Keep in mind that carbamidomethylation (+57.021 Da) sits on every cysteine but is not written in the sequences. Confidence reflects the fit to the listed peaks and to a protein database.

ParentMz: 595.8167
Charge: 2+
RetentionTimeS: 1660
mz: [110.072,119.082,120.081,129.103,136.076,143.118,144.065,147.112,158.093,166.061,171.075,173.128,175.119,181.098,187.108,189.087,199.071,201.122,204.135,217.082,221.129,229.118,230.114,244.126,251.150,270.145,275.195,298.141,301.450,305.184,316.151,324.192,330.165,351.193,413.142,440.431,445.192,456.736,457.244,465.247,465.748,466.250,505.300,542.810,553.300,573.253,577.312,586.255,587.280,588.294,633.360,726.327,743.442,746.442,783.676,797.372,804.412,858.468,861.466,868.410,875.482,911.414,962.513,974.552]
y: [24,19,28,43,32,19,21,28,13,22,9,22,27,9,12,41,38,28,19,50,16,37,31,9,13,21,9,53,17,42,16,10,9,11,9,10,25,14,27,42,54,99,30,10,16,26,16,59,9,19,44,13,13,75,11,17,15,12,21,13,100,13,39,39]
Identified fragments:
147.11 y1+
204.14 y2+
305.18 y3+
505.30 y5+
633.36 y6+
746.44 y7+
875.48 y8+
974.55 y9+
217.08 b2+
316.15 b3+
445.19 b4+
129.10 y1-H2O+
187.11 y2-NH3+
858.47 y8-NH3+
199.07 b2-H2O+
298.14 b3-H2O+
189.09 a2+
330.17 int. TVE
Putative IDs:
1. DTVEIQTVTGK	99%
Modifications: none
Chemical formula: C50H87N13O20
Calculated monoisotopic mass: 1189.6190 Da
Precursor mass error: -0.2 ppm
Share of listed intensity explained: 40%
Cleavages seen: 8 of 10
Protein match: Fgg protein (fgg, Q7ZVG7)
Order not fixed by the main ion series: D1-T2, T7-V8

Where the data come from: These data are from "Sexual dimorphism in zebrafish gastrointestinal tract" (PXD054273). The sample derives from Danio rerio. Recorded for this sample: material: gastrointestinal tract. Digestion enzyme: trypsin. For these measurements the instrument was Q Exactive HF and fragmentation was done by HCD.